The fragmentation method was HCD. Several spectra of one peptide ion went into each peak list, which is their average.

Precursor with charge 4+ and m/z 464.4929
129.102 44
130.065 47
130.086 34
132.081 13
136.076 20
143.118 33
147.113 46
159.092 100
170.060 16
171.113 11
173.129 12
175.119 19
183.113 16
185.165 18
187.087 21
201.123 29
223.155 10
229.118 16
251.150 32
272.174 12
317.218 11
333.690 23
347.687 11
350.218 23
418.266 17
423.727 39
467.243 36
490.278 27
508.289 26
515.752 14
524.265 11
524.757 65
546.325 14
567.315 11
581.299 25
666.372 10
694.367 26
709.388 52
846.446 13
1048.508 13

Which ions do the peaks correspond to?
mz,ion
147.11,y_1 +K
317.22,y_3 +GL
418.27,y_4 +T
546.33,y_5 +Q
709.39,y_6 +Y
846.45,y_7 +H
423.73,y_7++
467.24,y_8++ +S
1048.51,y_9 +N[Deamidated]
524.76,y_9++
581.30,y_10++ +L
350.22,b_3 +VLH
508.29,b_5 +SA
694.37,b_6 +W
347.69,b_6++
129.10,y_1-H2O
130.09,y_1-NH3
201.12,y_4-NH3++
515.75,y_9-H2O++
490.28,b_5-H2O
185.17,a_2
666.37,a_6
143.12,internal GL-CO
171.11,internal GL
223.16,internal LH-CO
229.12,internal LN[Deamidated]
251.15,internal LH
136.08,immonium Y
159.09,immonium W

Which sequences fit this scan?
VLHSAWLN[Deamidated]SHYQTGLK (confidence 0.99)

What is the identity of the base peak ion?
Identity of m/z 159.092: immonium W - the immonium ion of tryptophan.

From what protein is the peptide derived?
Magnesium-transporting ATPase, P-type 1 (mgtA, P0ABB8), residues 399 to 414.